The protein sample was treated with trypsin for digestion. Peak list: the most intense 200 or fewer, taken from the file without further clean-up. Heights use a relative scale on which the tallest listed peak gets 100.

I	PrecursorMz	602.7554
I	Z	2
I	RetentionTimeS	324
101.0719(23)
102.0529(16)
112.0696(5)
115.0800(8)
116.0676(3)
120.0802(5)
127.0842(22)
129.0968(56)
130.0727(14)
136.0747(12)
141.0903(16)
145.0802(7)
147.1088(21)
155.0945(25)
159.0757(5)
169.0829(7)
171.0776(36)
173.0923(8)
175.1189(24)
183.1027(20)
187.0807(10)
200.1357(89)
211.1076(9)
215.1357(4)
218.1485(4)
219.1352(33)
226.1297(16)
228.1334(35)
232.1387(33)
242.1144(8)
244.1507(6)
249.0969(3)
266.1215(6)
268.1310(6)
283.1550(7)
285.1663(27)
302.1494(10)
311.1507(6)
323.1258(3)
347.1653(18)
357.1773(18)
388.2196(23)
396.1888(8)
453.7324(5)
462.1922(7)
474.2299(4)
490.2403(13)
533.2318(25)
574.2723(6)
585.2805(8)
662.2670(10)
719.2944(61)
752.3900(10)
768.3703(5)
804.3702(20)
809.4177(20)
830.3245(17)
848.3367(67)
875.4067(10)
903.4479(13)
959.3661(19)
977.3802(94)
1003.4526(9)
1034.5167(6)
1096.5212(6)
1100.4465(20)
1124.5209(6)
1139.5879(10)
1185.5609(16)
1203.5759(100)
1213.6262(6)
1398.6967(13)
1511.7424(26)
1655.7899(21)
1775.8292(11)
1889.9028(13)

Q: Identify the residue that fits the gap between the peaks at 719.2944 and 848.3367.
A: Peak-to-peak difference 129.0423; matches glutamate (E), residue mass 129.0426.

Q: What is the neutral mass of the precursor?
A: Evaluating 2 × (m/z − 1.00728) gives 1203.496 Da.

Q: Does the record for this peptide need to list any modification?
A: None.

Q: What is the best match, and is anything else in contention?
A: NLEEGEADDGR
Estimated confidence: 99%
Could also be: n/a

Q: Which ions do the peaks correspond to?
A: y1 at 175.12, a2 at 200.14, b2-NH3 at 211.11, b2 at 228.13, y2 at 232.14, y6-NH3 2+ at 323.13, y3 at 347.17, b3 at 357.18, y4 at 462.19, y5 at 533.23, y6 at 662.27, y7 at 719.29, y8-H2O at 830.32, y8 at 848.34, y9-H2O at 959.37, y9 at 977.38

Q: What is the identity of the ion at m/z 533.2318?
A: For m/z 533.2318, the assignment is y5: the last 5 residues (ADDGR), charge 1+.

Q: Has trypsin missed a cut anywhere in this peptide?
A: No, none.

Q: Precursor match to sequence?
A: The computed m/z is 602.7575; the error is therefore -3.4 ppm.

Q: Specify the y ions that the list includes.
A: y1, y2, y3, y4, y5, y6, y7, y8 and y9.